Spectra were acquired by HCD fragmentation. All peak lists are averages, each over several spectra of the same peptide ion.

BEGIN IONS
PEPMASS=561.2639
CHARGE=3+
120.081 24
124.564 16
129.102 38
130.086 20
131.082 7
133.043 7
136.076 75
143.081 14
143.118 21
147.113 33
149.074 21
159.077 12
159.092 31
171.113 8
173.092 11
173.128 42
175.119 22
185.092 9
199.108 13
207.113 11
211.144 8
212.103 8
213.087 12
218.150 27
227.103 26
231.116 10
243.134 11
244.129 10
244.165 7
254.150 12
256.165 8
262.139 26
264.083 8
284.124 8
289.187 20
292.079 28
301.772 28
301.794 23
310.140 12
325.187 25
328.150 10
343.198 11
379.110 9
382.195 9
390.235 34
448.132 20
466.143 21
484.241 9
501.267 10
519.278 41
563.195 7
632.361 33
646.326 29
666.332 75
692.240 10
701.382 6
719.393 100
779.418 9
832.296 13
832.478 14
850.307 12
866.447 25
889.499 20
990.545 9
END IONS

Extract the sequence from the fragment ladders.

Since the precursor at m/z 561.2639 has charge 3+, its neutral mass is 1680.770 Da.

y ions: C-terminus first, starting mass water plus a proton (19.018):
y1 147.113: +128.095 = K
y2 218.150: +71.037 = A
y3 289.187: +71.037 = A
y4 390.235: +101.048 = T
y5 519.278: +129.043 = E
y6 632.361: +113.083 = L/I
y7 719.393: +87.032 = S
y8 832.478: +113.085 = L/I
y9 889.499: +57.021 = G
y10 990.545: +101.046 = T
From the final y ion to the full peptide (MH+): 691.23 = a stretch of undetermined residues

Reading the b ions from the N-terminus, with a proton (1.007) as the start:
b 292.079: +291.072 = a stretch of undetermined residues
b 379.110: +87.031 = S
b 466.143: +87.033 = S
b 563.195: +97.052 = P
b 692.240: +129.045 = E
b 850.307: +158.067 = a gap that fits A + S, or G + T (order open)

Result: [gap 291.072]SSPETGLSLETAAK, incomplete where a mass is shown. L = Leu or Ile.

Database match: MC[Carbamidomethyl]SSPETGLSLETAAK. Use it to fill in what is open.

291.072 = MC[Carbamidomethyl] (calculated 291.071)
Whole peptide: calculated 1680.770 Da, measured 1680.770.

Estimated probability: 99%
Interpreted peaks: 129.102 is y1-H2O, 130.086 is y1-NH3, 133.043 is C(cam) immonium, 147.113 is y1, 218.150 is y2, 244.129 is internal TAA, 264.083 is a2, 289.187 is y3, 292.079 is b2, 310.140 is internal PET-H2O, 328.150 is internal PET, 379.110 is b3, 390.235 is y4, 448.132 is b4-H2O, 466.143 is b4, 501.267 is y5-H2O, 519.278 is y5, 563.195 is b5, 632.361 is y6, 692.240 is b6, 701.382 is y7-H2O, 719.393 is y7, 832.296 is b8-H2O, 832.478 is y8, 850.307 is b8, 889.499 is y9, 990.545 is y10